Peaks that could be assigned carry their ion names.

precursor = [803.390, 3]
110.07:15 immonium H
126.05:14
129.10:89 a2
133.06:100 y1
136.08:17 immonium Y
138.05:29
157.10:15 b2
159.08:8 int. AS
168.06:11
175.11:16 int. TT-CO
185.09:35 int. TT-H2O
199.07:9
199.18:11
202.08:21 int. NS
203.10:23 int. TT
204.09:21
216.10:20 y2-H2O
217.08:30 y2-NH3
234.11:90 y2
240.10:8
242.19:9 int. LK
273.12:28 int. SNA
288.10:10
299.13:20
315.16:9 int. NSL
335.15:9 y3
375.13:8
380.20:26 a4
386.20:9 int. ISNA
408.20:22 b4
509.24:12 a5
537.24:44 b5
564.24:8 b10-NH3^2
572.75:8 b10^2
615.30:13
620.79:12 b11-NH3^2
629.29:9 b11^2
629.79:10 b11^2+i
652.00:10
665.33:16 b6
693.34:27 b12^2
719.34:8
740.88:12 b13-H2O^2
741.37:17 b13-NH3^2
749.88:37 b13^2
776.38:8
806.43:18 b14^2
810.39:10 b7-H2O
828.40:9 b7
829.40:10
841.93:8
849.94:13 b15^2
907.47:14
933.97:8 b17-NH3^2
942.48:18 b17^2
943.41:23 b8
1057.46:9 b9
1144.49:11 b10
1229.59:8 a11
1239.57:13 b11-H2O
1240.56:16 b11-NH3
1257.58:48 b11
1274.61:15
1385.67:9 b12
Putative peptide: GVNHEKYDNSLKIISNASCTTN (prob. 99%)
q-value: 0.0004
Protein match: Glyceraldehyde-3-phosphate dehydrogenase (GAPDH, P04406)
Location: 134-155
Taxon: Homo sapiens
Order not fixed by the main ion series: G1-V2, N3-H4, N16-A17, S18-C19

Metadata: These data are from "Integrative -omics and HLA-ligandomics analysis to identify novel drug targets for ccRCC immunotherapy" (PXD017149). This one is from Homo sapiens. The sample: material: tumor tissue; clinical group: clear cell renal cell carcinoma; extract: HLA class II peptides (Tü39 and L243 immunoprecipitation). These peptides were analyzed without prior protease digestion. Peptides were fragmented with HCD and the spectra were recorded on LTQ Orbitrap.